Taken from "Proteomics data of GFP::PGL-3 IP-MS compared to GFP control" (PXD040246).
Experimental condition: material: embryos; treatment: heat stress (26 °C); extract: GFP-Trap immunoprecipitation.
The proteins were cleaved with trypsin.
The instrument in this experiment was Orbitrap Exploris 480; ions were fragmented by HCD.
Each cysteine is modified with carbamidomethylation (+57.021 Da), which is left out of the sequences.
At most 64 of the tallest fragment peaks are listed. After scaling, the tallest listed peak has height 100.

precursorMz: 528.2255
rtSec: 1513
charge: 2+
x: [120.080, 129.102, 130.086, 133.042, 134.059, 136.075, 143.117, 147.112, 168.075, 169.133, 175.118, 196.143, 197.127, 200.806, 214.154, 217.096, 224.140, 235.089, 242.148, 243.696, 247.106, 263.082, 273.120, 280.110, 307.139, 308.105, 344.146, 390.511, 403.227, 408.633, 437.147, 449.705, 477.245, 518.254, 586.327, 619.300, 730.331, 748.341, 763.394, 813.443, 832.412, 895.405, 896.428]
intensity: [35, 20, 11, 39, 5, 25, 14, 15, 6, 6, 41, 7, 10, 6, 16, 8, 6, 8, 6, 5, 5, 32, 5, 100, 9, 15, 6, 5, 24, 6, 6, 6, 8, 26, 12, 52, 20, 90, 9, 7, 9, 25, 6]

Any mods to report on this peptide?
The answer is no.

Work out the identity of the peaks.
175.118: y1 +R
403.227: y3 +LD
518.254: y4 +D
619.300: y5 +T
748.341: y6 +E
895.405: y7 +F
308.105: b2 +CF
437.147: b3 +E
273.120: y2-NH3
730.331: y6-H2O
133.042: a1
280.110: a2
344.146: internal DLD
120.080: imm. F

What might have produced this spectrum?
- CFETDLDR (prob. 99%)

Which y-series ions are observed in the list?
y1, y3, y4, y5, y6 and y7.